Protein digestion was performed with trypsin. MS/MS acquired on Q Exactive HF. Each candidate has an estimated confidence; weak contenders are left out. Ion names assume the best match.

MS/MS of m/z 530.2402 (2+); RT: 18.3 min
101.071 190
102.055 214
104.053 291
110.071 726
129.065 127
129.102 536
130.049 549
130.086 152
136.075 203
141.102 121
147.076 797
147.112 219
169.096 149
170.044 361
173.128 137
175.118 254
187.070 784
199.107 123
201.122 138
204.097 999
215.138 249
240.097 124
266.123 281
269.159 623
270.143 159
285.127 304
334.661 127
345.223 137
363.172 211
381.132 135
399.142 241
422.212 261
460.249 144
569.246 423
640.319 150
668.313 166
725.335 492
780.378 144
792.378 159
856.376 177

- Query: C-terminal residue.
  Q (glutamine).

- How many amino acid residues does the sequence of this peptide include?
  A total of 10 residues.

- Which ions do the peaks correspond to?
  147.076 (y(1)+); 204.097 (y(2)+); 266.123 (b(2)+); 422.212 (b(4)+); 569.246 (b(5)+); 285.127 (b(5)++); 668.313 (b(6)+); 334.661 (b(6)++); 725.335 (b(7)+); 363.172 (b(7)++); 856.376 (b(8)+); 129.065 (y(1)-H2O+); 130.049 (y(1)-NH3+); 187.070 (y(2)-NH3+); 792.378 (b(8)-CH4SO+); 640.319 (a(6)+); 101.071 (immonium Q); 104.053 (immonium M); 110.071 (immonium H)

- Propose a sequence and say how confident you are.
  * HQGVM[+15.9949]VGMGQ, probability 0.99